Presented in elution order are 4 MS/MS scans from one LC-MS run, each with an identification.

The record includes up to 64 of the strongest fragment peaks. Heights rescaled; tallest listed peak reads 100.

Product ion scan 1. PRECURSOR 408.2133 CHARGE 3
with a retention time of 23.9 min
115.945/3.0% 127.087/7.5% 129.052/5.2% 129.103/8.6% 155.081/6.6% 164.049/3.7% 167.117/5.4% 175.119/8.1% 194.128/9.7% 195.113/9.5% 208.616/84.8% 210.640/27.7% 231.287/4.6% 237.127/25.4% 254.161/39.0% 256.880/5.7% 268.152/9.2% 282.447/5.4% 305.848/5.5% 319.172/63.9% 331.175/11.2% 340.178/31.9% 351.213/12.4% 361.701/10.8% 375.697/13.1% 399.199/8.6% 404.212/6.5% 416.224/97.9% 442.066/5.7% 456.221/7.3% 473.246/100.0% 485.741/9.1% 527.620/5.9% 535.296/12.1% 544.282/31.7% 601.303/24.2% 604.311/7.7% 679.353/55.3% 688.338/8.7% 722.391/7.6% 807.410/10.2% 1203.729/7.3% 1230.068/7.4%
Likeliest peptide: PRPPSSGAGPGSR - firm
Chemical formula: C50H83N19O17
Precursor mass error: -2.7 ppm
Explained intensity: 83%
Bonds covered: 9 of 12
Fragment annotation: y1 +R (175.119); y3 +GS (319.172); y4 +P (416.224); y4^2 (208.616); y5 +G (473.246); y5^2 (237.127); y6 +A (544.282); y7 +G (601.303); y8 +S (688.338); b2 +PR (254.161); b3 +P (351.213); b5 +PS (535.296); b5^2 (268.152); b7 +SG (679.353); b7^2 (340.178); b8^2 +A (375.697); b9 +G (807.410); b9^2 (404.212); y4-NH3 (399.199); y5-NH3 (456.221); b7-H2O^2 (331.175); int(GP-CO) (127.087); int(GP) (155.081); int(PP-CO) (167.117); int(PP) (195.113)

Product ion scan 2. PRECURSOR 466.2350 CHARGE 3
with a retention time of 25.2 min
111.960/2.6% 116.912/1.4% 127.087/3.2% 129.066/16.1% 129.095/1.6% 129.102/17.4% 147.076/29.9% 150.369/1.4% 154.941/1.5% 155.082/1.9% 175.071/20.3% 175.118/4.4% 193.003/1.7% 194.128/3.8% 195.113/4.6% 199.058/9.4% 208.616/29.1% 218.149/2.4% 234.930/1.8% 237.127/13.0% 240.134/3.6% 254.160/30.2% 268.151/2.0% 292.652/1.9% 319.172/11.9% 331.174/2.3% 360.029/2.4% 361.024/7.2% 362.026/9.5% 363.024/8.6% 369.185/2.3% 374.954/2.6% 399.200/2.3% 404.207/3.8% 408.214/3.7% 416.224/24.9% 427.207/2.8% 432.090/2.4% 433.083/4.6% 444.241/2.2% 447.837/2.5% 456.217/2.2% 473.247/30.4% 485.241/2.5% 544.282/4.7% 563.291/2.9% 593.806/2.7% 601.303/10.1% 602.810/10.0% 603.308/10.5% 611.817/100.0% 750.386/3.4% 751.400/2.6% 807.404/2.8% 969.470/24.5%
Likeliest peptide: SSPRPPSSGAGPGSR - firm
Chemical formula: C56H93N21O21
Precursor mass error: -1.7 ppm
Explained intensity: 78%
Bonds covered: 9 of 14
Fragment annotation: y1 +R (175.118); y3 +GS (319.172); y4 +P (416.224); y4^2 (208.616); y5 +G (473.247); y5^2 (237.127); y6 +A (544.282); y7 +G (601.303); y11 (969.470); y11^2 (485.241); y12^2 +R (563.291); y13^2 +P (611.817); y13^3 (408.214); b2 +SS (175.071); b9^2 (427.207); y4-NH3 (399.200); y5-NH3 (456.217); y13-H2O^2 (602.810); y13-NH3^2 (603.308); a2 (147.076); int(GP-CO) (127.087); int(GA) (129.066); int(GP) (155.082); int(PP) (195.113); int(PR) (254.160)

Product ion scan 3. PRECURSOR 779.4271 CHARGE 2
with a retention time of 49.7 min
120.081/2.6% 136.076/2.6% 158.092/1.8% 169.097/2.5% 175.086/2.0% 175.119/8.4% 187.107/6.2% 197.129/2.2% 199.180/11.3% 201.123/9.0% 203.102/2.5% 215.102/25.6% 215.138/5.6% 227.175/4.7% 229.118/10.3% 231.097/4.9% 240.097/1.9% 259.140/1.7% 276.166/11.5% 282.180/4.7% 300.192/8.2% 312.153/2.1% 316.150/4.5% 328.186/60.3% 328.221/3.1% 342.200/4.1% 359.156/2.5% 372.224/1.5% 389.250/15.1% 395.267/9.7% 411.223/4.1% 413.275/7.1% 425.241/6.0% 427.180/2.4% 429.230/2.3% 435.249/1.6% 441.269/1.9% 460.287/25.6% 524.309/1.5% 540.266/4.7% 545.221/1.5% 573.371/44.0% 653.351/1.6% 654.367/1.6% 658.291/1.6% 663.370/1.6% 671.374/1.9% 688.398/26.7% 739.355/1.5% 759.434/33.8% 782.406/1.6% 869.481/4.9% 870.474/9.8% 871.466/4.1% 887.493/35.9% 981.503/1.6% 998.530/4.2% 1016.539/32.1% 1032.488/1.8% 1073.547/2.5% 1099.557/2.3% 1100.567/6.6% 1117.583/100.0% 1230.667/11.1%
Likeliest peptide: VDLITEQADIALTR - firm
Chemical formula: C67H116N18O24
Precursor mass error: -0.9 ppm
Explained intensity: 87%
Bonds covered: 12 of 13
Fragment annotation: y1 +R (175.119); y2 +T (276.166); y3 +L (389.250); y4 +A (460.287); y5 +I (573.371); y6 +D (688.398); y7 +A (759.434); y8 +Q (887.493); y9 +E (1016.539); y10 +T (1117.583); y11 +I (1230.667); b2 +VD (215.102); b3 +L (328.186); b4 +I (441.269); y1-NH3 (158.092); y2-NH3 (259.140); y3-NH3 (372.224); y8-H2O (869.481); y8-H2O^2 (435.249); y9-H2O (998.530); y10-NH3 (1100.567); y12-H2O^2 (663.370); b5-H2O (524.309); b6-H2O (653.351); a2 (187.107); a3 (300.192); a4 (413.275); int(IT-H2O) (197.129); int(LI-CO) (199.180); int(DL-CO) (201.123); int(TE-CO) (203.102); int(IT) (215.138); int(LI) (227.175); int(DL) (229.118); int(TE) (231.097); int(LIT) (328.221); int(DLI) (342.200); int(TEQ) (359.156)

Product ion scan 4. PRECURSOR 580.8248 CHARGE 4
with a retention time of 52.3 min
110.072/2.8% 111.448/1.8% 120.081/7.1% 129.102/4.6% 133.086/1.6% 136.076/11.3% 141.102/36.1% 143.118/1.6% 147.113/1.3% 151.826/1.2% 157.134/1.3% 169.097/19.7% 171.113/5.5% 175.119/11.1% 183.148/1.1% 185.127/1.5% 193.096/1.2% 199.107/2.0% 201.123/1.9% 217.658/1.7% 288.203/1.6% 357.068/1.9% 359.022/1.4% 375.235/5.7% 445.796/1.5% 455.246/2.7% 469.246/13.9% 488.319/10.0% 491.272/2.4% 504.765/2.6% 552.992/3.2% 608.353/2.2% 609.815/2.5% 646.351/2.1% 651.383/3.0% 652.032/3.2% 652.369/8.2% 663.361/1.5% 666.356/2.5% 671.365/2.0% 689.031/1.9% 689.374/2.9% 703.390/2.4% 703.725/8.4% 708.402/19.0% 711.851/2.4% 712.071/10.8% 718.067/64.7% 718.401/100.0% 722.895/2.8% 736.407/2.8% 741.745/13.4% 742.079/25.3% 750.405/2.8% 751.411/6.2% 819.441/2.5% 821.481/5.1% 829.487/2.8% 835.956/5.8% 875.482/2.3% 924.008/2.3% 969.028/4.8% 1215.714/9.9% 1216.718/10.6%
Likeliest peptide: PAPTPAERREPPSLLGYLSLR - firm
Chemical formula: C104H170N30O30
Precursor mass error: +0.1 ppm
Explained intensity: 74%
Bonds covered: 12 of 20
Fragment annotation: y1 +R (175.119); y2 +L (288.203); y3 +S (375.235); y4 +L (488.319); y5 +Y (651.383); y6 +G (708.402); y7 +L (821.481); y11 (1215.714); y11^2 (608.353); y14^3 +RRE (552.992); y17^3 +PAE (652.032); y19^3 +PT (718.067); y20^3 +A (741.745); b2 +PA (169.097); b14^2 (750.405); y17-NH3^2 (969.028); a2 (141.102); int(LG-CO) (143.118); int(LG) (171.113); int(PT) (199.107); int(SL) (201.123); immonium Y (136.076); y19^3 13C (718.401); y20^3 13C (742.079); y11 13C (1216.718)

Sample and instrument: Species sampled: Homo sapiens. MS2 fragmentation method: HCD.